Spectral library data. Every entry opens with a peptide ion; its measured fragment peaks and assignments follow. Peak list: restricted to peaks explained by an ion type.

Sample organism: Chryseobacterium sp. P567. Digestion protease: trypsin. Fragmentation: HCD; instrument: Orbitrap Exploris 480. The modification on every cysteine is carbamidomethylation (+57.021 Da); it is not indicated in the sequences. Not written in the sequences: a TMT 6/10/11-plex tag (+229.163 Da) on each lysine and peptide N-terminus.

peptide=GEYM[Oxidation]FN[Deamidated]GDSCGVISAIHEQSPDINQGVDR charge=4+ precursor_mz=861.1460
110.0711 = 27 <imm(H)>
120.0806 = 64 <imm(F)>
133.0429 = 13 <imm(C(cam))>
136.0756 = 11 <imm(Y)>
175.1188 = 23 <y1>
230.1699 = 13 <intact tag>
267.1085 = 11 <int. HE>
288.0823 = 19 <int. N[Deamidated]GD>
416.2340 = 22 <b2>
435.1507 = 14 <int. FN[Deamidated]GD>
446.2358 = 9 <y4>
579.2971 = 75 <b3>
662.3342 = 23 <b4-CH4SO>
688.3360 = 17 <y6>
726.3325 = 100 <b4>
747.8495 = 33 <y13++>
801.4205 = 28 <y7>
845.4051 = 13 <a5>
873.3999 = 44 <b5>
883.4260 = 22 <y16++>
939.9680 = 29 <y17++>
988.4257 = 9 <b6>
1013.4996 = 45 <y9>
1018.0121 = 25 <y19++>
1045.4426 = 10 <b7>
1100.5321 = 35 <y10>
1160.4775 = 10 <b8>
1211.5688 = 13 <y11-NH3>
1228.5884 = 25 <y11>
1357.6353 = 32 <y12>
1494.6907 = 30 <y13>
Confidence: firm, 98%